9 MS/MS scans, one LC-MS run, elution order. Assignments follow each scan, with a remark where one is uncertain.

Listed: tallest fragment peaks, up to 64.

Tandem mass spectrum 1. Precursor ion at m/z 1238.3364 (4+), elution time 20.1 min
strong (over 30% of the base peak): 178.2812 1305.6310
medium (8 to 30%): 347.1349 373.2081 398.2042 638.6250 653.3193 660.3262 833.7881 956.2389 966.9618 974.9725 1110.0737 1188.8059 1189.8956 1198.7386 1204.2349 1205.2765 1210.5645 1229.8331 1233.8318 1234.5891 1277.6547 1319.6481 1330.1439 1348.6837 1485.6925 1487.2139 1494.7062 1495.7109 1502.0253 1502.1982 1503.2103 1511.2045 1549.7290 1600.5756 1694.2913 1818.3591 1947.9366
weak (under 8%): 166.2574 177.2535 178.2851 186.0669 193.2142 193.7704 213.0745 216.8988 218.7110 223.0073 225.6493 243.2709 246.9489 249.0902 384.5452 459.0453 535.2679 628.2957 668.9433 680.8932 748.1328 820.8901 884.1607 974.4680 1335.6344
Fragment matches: no ion series assigned
Rank 1: not identified

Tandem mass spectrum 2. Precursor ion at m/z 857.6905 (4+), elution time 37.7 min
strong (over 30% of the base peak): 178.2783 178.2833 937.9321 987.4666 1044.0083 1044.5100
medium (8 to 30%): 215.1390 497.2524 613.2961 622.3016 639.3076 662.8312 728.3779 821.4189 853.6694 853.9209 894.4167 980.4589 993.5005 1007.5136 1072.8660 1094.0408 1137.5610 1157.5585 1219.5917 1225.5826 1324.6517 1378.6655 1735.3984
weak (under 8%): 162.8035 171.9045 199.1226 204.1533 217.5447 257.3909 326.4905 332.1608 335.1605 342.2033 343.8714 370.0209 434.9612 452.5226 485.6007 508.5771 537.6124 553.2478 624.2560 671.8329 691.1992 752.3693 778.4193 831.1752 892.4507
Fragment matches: no ion series assigned
Rank 1: not identified

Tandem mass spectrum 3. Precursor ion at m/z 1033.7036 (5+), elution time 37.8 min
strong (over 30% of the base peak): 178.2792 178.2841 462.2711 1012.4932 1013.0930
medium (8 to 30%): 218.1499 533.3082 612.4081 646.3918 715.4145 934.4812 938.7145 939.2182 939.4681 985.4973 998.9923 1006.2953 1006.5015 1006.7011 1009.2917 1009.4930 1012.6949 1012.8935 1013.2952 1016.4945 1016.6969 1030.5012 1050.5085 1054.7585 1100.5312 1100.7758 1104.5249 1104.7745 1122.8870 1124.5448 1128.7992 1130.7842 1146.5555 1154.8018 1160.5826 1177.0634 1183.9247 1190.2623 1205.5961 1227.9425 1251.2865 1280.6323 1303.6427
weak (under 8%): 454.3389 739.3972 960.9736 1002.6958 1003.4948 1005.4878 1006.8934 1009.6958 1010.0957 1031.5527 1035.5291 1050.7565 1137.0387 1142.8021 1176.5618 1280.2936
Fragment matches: no ion series assigned
Rank 1: no peptide assigned

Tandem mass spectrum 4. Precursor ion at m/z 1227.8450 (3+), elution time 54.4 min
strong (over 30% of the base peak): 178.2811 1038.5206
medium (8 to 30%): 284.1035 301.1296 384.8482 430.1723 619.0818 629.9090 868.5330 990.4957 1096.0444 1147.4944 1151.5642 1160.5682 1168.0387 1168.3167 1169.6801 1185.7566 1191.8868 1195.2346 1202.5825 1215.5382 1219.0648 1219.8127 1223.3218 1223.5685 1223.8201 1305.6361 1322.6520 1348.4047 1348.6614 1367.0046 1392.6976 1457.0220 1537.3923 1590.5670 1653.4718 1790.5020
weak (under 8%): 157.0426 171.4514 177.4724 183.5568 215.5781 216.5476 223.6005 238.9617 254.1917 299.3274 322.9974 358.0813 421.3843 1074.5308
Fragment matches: no ion series assigned
Rank 1: none found

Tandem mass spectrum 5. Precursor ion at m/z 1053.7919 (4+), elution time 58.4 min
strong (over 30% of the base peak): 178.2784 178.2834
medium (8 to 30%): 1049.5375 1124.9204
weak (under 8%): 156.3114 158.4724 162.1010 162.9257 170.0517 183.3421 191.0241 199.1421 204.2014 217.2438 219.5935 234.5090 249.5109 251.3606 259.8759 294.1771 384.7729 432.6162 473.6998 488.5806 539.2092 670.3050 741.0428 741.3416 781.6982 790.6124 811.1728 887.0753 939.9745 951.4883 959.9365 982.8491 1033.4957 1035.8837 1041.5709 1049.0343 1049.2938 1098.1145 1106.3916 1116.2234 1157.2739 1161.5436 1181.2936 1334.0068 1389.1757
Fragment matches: no ion series assigned
Rank 1: unknown

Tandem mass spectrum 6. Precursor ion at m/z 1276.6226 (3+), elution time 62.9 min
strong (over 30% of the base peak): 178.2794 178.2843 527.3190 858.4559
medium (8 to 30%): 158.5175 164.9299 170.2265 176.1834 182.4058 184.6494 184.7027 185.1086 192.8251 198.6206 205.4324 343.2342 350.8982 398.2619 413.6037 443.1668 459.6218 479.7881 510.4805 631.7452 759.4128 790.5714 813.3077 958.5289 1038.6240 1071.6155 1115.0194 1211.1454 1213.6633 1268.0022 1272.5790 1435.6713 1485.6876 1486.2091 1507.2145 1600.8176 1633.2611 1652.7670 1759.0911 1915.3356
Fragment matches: no ion series assigned
Rank 1: no peptide assigned

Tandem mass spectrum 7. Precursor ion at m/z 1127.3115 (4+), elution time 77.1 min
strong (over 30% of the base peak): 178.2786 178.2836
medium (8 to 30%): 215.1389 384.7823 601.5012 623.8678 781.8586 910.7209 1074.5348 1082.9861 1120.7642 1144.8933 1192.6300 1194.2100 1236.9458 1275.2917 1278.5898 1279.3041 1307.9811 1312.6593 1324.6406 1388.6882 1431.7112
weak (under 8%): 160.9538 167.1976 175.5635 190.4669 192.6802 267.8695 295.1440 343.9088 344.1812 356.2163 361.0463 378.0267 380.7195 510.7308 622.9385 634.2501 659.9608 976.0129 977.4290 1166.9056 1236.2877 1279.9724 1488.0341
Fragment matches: no ion series assigned
Rank 1: unassigned

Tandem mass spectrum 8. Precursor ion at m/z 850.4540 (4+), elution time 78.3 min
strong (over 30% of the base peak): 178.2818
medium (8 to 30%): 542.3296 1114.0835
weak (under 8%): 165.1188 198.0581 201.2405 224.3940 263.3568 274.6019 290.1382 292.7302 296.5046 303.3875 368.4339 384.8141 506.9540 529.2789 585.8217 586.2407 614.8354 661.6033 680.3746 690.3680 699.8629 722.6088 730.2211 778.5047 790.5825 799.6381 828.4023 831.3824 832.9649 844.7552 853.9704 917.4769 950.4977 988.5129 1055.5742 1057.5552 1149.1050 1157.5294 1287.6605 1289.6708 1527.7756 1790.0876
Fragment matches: no ion series assigned
Rank 1: unidentified

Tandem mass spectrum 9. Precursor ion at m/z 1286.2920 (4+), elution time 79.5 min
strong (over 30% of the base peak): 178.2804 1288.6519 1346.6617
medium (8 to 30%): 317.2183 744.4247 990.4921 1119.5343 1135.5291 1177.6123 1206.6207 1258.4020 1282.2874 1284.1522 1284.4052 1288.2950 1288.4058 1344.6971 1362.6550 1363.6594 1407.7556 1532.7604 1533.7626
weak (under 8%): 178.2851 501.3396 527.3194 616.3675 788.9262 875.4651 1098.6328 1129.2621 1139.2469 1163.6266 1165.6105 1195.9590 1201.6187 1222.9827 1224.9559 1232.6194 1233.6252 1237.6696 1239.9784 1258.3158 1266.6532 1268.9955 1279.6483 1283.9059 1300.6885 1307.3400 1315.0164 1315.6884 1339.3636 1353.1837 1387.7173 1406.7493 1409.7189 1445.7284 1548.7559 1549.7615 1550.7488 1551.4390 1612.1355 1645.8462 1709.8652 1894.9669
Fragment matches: no ion series assigned
Rank 1: no confident match

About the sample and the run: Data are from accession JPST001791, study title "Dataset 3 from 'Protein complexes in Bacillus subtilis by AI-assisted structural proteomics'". In terms of species, the sample is from Bacillus subtilis subsp. subtilis str. 168. In-cell crosslinking mass spectrometry with the cleavable crosslinker DSSO was used to map protein-protein interactions in Bacillus subtilis. For this dataset the soluble proteome of crosslinked cells was separated by protein size exclusion chromatography into pools, each digested, with crosslinked peptides enriched and fractionated by cation exchange and peptide size exclusion chromatography before LC-MS; results were used to validate AlphaFold-Multimer models. Sample details: strain: 168; material: cells, soluble proteome; treatment: in-cell crosslinking with DSSO; extract: crosslinked peptides enriched by cation exchange and size exclusion chromatography. Proteins were subjected to digestion with trypsin. Measured on Orbitrap Fusion Lumos.